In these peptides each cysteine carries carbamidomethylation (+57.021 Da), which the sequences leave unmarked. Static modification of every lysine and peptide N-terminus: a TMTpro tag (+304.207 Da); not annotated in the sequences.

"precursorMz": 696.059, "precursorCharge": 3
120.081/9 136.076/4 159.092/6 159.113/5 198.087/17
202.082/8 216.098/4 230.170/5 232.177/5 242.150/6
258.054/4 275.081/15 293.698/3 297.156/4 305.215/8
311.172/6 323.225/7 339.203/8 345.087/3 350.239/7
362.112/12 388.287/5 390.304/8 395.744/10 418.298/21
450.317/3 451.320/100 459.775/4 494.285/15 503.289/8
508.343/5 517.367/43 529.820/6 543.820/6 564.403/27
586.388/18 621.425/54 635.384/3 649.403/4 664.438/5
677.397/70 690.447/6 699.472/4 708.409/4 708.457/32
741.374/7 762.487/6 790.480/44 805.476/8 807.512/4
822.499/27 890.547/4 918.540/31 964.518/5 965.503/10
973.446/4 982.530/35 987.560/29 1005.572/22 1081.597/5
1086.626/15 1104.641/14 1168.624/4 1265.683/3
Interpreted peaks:
y1+	451.320
y2+	564.403
y3+	621.425
y4+	708.457
y5+	822.499
y6+	982.530
y7+	1081.597
y8+	1168.624
b1+	418.298
b2+	517.367
b3+	677.397
b4+	790.480
b5+	918.540
b6+	1005.572
b7+	1104.641
y4-H2O+	690.447
y5-NH3+	805.476
y6-H2O+	964.518
y6-NH3+	965.503
b6-H2O+	987.560
b7-H2O+	1086.626
a1+	390.304
a3+	649.403
a4+	762.487
a5+	890.547
int(QS-H2O)	198.087
int(NS)	202.082
int(QS)	216.098
int(LQ)	242.150
int(CN)	275.081
int(CNS)	362.112
whole tag	305.215
Likeliest peptide: LVCLQSVCNSGLK
Probability correct: 0.99
Molecular formula: C77[13C]14H158N20[15N]4O26S2; Calculated monoisotopic mass: 2085.1572 Da; Bonds covered: 12 of 12; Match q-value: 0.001; From protein: Vacuolar protein sorting-associated protein 33A (Vps33a, Q9D2N9); Organism: Mus musculus; Order taken from the database: none

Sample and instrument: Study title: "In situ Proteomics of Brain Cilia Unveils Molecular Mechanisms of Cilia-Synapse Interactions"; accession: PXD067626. The sample under study is from Mus musculus. Sample details: extract: streptavidin-enriched biotinylated proteins; fraction: fraction 11. Enzymatic digestion was performed using trypsin. For these spectra the fragmentation method was HCD.